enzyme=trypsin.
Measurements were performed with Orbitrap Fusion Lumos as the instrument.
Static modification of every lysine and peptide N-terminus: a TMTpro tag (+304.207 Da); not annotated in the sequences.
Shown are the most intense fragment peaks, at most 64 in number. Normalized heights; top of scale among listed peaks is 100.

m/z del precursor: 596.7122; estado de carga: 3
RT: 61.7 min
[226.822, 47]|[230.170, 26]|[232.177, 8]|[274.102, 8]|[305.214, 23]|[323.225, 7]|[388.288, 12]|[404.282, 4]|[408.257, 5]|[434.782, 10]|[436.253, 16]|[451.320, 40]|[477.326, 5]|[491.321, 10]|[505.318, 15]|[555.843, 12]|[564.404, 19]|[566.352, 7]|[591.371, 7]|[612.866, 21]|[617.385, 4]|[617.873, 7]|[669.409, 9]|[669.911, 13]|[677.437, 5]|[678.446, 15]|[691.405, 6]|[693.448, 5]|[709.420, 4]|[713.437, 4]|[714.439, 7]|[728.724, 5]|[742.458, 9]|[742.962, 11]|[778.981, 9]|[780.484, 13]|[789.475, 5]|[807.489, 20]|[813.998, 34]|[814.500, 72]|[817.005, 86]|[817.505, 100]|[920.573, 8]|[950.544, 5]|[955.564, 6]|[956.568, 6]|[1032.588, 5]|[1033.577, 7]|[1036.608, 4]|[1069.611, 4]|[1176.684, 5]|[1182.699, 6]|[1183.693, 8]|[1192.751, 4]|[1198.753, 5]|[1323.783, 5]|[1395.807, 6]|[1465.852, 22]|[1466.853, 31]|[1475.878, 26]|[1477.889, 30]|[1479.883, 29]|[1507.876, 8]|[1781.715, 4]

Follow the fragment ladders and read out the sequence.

The precursor at m/z 596.7122, charge 3+, has a neutral mass of 1787.115 Da.

y series, C-terminal end first, starting from the mass of water plus a proton (19.018):
y1 451.320: +432.302 = K(+304.21)
y2 564.404: +113.084 = L/I
y3 678.446: +114.042 = N
y4 807.489: +129.043 = E
y5 920.573: +113.084 = L/I
Interval from the last y ion to the full peptide (MH+): 867.55 = possibly K(+304.21) + M, after taking off the terminal +304.21 (order not shown)

These steps get as far as (867.55 Da)LENLK, leaving the gaps open. L is written for L/I.

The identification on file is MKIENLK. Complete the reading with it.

- [TMTpro]-MK[TMTpro]: calculated 867.550, observed 867.55
The whole peptide comes to 1787.116 Da, against 1787.115 measured.

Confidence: very strong, 99%
Interpreted peaks: 305.214 is whole tag; 408.257 is a1; 434.782 is b2(2+); 436.253 is b1; 451.320 is y1; 491.321 is b3(2+); 555.843 is b4(2+); 564.404 is y2; 612.866 is b5(2+); 669.409 is b6(2+); 669.911 is b6(2+) M+1; 678.446 is y3; 789.475 is y4-H2O; 807.489 is y4; 920.573 is y5